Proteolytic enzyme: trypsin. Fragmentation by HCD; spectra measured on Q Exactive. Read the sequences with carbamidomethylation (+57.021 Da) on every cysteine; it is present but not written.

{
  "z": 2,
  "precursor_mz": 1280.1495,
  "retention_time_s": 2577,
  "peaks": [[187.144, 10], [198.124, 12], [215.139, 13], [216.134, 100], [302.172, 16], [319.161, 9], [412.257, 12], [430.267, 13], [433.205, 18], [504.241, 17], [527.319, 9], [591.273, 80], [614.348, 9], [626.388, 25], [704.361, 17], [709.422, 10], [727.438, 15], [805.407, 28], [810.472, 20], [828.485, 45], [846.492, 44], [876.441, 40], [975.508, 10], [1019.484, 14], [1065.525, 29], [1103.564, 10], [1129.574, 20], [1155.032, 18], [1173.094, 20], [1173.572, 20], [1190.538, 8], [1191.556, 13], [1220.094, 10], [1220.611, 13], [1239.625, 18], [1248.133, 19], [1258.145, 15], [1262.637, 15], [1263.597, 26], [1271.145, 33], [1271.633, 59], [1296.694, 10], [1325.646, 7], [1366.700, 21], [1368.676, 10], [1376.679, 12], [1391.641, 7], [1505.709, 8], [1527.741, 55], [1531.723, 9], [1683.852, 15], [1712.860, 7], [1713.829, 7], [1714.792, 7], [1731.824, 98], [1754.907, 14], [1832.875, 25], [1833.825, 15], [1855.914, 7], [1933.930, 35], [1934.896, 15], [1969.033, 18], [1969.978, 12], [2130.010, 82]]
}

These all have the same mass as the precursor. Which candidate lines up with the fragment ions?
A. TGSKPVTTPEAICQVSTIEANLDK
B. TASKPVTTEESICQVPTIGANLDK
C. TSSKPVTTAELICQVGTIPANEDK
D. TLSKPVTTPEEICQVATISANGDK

Result: D, TLSKPVTTPEEICQVATISANGDK.

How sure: almost certain
Fragment ions:
- 187.144: a2
- 198.124: internal SK-H2O
- 215.139: b2
- 216.134: internal SK
- 302.172: b3
- 319.161: y3
- 412.257: b4-H2O
- 430.267: b4
- 433.205: y4
- 504.241: y5
- 527.319: b5
- 591.273: y6
- 626.388: b6
- 704.361: y7
- 709.422: b7-H2O
- 727.438: b7
- 805.407: y8
- 810.472: b8-H2O
- 828.485: b8
- 876.441: y9
- 975.508: y10
- 1065.525: y20 2+
- 1103.564: y11
- 1129.574: y21 2+
- 1173.094: y22 2+
- 1220.611: y23-H2O 2+
- 1263.597: y12
- 1271.145: p-H2O 2+
- 1271.633: p-NH3 2+
- 1296.694: b12
- 1376.679: y13
- 1505.709: y14
- 1683.852: b15
- 1713.829: y16-H2O
- 1714.792: y16-NH3
- 1731.824: y16
- 1754.907: b16
- 1832.875: y17
- 1933.930: y18
- 1969.033: b18
- 2130.010: y20